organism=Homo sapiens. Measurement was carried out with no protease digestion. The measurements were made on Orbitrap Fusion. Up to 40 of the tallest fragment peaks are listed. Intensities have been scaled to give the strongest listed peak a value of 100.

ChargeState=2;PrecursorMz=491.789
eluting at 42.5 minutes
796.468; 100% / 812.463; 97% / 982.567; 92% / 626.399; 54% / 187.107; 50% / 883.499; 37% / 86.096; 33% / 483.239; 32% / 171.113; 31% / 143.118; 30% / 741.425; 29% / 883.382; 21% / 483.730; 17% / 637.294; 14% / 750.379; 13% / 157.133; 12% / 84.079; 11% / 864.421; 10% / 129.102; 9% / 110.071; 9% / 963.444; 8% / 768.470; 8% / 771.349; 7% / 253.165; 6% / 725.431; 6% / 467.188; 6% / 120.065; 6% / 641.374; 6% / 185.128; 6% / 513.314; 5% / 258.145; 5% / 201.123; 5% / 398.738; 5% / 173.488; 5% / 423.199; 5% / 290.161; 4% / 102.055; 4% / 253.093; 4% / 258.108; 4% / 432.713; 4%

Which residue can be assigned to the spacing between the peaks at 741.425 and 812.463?
The spacing of 71.038 matches alanine (A), whose residue mass is 71.037.

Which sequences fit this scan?
VAADIRVAPA
Certainty: firm

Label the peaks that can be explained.
796.468 -> b8; 812.463 -> y8; 982.567 -> precursor; 626.399 -> y6; 187.107 -> y2; 883.499 -> y9; 86.096 -> L/I immonium; 171.113 -> b2; 143.118 -> a2; 741.425 -> y7; 768.470 -> a8; 725.431 -> b7; 513.314 -> y5; 258.145 -> y3; 398.738 -> b8 2+; 258.108 -> internal AAD
Probable second peptide in the scan: GLHDVDLNT (2+, m/z 492.24): 120.065 -> y1; 423.199 -> b4; 637.294 -> b6; 750.379 -> b7; 864.421 -> b8